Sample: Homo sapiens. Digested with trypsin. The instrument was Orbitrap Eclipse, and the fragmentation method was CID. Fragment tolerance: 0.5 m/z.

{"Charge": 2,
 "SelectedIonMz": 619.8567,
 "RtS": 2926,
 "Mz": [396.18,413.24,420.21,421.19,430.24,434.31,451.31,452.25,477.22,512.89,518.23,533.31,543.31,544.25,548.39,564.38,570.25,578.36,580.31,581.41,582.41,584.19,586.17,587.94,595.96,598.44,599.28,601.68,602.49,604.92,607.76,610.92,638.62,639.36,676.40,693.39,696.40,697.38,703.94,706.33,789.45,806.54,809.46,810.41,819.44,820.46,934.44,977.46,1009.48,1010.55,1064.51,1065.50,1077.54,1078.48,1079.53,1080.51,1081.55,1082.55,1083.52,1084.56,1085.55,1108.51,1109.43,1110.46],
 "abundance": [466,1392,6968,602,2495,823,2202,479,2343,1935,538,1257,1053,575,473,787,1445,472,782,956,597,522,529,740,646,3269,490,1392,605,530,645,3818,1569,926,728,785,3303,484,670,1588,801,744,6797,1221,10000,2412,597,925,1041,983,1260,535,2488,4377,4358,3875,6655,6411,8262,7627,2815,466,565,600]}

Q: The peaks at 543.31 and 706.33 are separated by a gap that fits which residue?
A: Gap of 163.02 observed, consistent with residue mass 163.06 for tyrosine (Y).

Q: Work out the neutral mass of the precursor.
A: M = (m/z − 1.00728) × 2 = 1237.699 Da.

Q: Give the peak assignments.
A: {"y4": 430.24, "y5 +L": 543.31, "y6 +Y": 706.33, "y7 +L": 819.44, "b1 +(+304.21)-D": 420.21, "b2 +L": 533.31, "b3 +Y": 696.40, "b4 +L": 809.46, "b6 +PA": 977.46, "b7 +S": 1064.51, "y4-NH3": 413.24, "precursor-H2O²⁺": 610.92, "b1 13C": 421.19, "b3 13C": 697.38, "b4 13C": 810.41, "y7 13C": 820.46, "b7 13C": 1065.50}

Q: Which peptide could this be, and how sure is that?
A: (+304.21)-DLYLPASR, secure

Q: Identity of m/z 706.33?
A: What appears at m/z 706.33 is y6, namely the last 6 residues (YLPASR), charge 1+.

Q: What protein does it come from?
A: Retinol dehydrogenase 8 (RDH8, Q9NYR8), residues 218 to 225.

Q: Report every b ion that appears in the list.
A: b1, b2, b3, b4, b6 and b7.